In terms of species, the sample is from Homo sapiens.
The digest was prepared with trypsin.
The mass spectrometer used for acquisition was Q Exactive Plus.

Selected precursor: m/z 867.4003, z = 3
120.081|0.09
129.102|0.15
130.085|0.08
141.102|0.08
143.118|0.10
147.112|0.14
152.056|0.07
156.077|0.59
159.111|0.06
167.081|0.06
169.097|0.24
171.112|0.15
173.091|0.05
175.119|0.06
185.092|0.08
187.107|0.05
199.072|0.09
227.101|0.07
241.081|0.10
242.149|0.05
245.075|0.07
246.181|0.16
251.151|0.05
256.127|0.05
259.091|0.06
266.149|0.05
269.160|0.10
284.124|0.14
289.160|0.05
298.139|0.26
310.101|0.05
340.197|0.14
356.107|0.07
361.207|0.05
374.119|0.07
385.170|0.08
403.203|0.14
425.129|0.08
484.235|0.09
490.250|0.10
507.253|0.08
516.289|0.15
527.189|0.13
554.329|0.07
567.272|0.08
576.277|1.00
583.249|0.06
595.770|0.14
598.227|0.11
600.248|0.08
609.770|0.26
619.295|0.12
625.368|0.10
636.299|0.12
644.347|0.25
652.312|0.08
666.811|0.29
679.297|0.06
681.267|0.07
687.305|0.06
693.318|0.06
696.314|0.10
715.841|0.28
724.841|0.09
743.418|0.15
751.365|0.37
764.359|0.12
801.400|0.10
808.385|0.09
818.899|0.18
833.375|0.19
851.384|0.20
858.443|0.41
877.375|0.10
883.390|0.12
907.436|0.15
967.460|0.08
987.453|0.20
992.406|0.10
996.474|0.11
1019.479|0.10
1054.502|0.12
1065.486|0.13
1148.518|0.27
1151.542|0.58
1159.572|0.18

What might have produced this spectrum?
ATEPPPSQEGASPAEPSVY(ph)ATLAIH, 0.99

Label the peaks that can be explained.
156.077 -> y1; 269.160 -> y2; 340.197 -> y3; 554.329 -> y5; 625.368 -> y6; 967.460 -> y8; 484.235 -> y8^2; 1054.502 -> y9; 1151.542 -> y10; 576.277 -> y10^2; 724.841 -> y13^2; 173.091 -> b2; 808.385 -> b8; 1065.486 -> b11; 251.151 -> y2-H2O; 567.272 -> y10-H2O^2; 715.841 -> y13-H2O^2; 284.124 -> b3-H2O; 256.127 -> int(ASP); 298.139 -> int(PAE); 385.170 -> int(SPAE); 507.253 -> int(PPPSQ); 527.189 -> int(PSVY(ph)); 598.227 -> int(PSVY(ph)A); 636.299 -> int(PPPSQE)